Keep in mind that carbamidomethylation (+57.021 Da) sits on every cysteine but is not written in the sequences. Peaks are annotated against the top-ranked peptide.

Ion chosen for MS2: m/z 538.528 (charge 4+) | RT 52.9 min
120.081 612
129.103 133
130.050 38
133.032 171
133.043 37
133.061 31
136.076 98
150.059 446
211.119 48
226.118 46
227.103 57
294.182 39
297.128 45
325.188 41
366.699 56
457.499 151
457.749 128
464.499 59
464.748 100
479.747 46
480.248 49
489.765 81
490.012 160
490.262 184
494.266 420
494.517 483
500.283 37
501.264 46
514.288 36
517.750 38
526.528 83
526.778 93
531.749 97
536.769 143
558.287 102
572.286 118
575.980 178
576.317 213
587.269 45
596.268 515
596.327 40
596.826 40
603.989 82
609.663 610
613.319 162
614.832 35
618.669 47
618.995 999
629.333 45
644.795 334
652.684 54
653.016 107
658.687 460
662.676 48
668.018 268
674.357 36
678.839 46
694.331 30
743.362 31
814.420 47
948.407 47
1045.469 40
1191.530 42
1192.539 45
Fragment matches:
mz,ion
150.06,y1
297.13,y2
366.70,b6^2
479.75,b8^2
536.77,b9^2
572.29,b10^2
514.29,b13^3
575.98,b15^3
619.00,b16^3
668.02,b17^3
211.12,b2-NH3
120.08,imm(F)
136.08,imm(Y)
480.25,b8^2 13C
576.32,b15^3 13C
Candidate: ARYGQRPENALKRANEFM
Posterior probability: 0.90
Not ruled out: none close
Modifications: none | Formula: C92H147N31O27S | Monoisotopic mass: 2150.0803 Da | Bonds covered: 8 of 17 | Taxon: Trichoplusia ni | Order not shown by the fragments: A1-R6, P7-E8, L11-R13, A14-N15

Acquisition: The specimen is from Trichoplusia ni. Conditions of this sample: strain: High Five cells; material: purified recombinant human UBR4/KCMF1/CALM1 complex with copurified insect proteins; extract: HisTrap affinity and size-exclusion purification. The digestion used Asp-N. Instrument: Orbitrap Exploris 480 (fragmentation by HCD).